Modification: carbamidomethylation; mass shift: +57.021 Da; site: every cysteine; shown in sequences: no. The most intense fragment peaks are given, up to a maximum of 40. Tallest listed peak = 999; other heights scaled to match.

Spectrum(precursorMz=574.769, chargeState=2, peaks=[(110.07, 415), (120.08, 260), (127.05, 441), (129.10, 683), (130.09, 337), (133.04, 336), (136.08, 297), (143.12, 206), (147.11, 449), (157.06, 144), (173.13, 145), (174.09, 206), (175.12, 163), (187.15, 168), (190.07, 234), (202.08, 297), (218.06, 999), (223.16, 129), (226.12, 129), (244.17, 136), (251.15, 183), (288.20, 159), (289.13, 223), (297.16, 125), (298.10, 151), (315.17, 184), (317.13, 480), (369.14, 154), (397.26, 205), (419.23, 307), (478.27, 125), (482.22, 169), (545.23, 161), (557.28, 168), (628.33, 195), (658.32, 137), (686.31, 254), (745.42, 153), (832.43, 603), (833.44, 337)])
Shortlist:
1. CGVGFACHIK (very strong)
Calculated monoisotopic mass: 1147.5267 Da; Explained intensity: 54%; Backbone bonds with an ion: 6 of 9; Protein: Glutamate synthase [NADH] (en(am)-2, V5IN94); Residues: 54-63; Protein's organism: Neurospora crassa; Precursor neutral mass: 1147.523 Da; Specificity: one end was not made by the enzyme
Peak identities: 110.07 H immonium, 120.08 F immonium, 129.10 y1-H2O, 130.09 y1-NH3, 133.04 a1, 147.11 y1, 190.07 a2, 218.06 b2, 223.16 internal-HI-CO, 251.15 internal-HI, 289.13 a3, 298.10 internal-CH, 317.13 b3, 369.14 internal-ACH, 397.26 y3, 482.22 internal-ACHI, 557.28 y4, 628.33 y5

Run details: Sample source (organism): Neurospora crassa. Experimental condition: strain: FGSC 2489; genotype: wild type; medium: Vogel's salts, pre-grown on 2% sucrose; treatment: D-xylose; dose: 2 mM; time: 2 minute. Enzyme used for proteolysis: trypsin. The instrument was Q Exactive.